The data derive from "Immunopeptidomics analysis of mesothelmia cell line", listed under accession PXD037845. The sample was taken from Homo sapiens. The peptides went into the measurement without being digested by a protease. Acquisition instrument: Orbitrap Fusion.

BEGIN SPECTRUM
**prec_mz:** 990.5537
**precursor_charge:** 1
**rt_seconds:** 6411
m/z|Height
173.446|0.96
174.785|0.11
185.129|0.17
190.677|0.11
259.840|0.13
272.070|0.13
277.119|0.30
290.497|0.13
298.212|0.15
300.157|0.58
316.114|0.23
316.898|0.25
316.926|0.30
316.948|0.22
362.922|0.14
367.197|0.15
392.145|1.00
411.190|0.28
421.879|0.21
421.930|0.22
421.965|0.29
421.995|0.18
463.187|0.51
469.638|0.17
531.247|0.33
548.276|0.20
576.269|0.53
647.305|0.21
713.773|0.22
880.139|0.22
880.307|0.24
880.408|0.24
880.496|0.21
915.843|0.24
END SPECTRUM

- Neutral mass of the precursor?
  989.546 Da = 1 × (m/z − 1.00728).

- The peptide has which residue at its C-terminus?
  It is valine (V).

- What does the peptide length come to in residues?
  9 amino acid residues.

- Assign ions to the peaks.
  392.145 -> b3, 300.157 -> internal DAL, 576.269 -> b5, 463.187 -> b4, 277.119 -> b2, 316.114 -> internal EDA, 548.276 -> a5, 298.212 -> internal ALL

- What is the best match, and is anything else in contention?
  1. FEDALLAIV: 95%

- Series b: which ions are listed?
  b2, b3, b4 and b5.

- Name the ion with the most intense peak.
  For m/z 392.145, the assignment is b3: the first 3 residues (FED), charge 1+.